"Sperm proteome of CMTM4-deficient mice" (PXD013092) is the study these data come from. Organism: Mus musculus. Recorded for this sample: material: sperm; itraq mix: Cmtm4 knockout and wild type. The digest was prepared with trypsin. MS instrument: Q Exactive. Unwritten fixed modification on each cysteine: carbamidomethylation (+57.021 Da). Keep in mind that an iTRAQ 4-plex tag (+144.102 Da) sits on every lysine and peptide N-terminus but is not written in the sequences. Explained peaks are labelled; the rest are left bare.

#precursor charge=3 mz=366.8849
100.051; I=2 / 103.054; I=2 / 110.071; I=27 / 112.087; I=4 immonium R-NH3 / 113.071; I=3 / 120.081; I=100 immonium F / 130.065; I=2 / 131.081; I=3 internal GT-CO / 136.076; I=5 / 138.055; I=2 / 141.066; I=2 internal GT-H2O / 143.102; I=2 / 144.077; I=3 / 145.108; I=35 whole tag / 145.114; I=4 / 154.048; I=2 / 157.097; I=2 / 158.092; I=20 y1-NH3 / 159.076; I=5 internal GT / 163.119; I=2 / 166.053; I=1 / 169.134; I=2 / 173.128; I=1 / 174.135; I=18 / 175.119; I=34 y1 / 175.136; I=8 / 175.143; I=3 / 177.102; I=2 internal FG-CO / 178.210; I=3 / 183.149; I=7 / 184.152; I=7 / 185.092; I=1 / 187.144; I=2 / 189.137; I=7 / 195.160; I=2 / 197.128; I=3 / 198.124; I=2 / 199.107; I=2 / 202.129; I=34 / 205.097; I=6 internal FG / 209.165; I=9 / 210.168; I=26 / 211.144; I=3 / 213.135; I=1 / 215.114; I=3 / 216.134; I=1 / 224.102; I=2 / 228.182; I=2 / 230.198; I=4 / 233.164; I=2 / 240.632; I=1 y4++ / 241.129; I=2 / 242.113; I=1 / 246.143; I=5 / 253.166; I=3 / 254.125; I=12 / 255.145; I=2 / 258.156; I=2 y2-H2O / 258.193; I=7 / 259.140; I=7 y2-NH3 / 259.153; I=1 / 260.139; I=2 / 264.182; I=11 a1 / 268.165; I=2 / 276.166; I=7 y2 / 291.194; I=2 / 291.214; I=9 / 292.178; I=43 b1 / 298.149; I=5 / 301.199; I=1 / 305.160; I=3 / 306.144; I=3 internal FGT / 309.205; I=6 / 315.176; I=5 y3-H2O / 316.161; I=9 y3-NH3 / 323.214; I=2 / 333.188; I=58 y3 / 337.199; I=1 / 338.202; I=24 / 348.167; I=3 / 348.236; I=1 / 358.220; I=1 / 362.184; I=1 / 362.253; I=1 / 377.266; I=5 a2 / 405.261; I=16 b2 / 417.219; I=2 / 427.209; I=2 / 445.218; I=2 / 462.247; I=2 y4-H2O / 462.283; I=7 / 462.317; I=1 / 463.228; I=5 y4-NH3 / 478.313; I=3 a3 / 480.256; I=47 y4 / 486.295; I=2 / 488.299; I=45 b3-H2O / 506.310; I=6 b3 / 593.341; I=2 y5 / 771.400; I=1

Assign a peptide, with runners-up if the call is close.
FITIFGTR, firm, 99%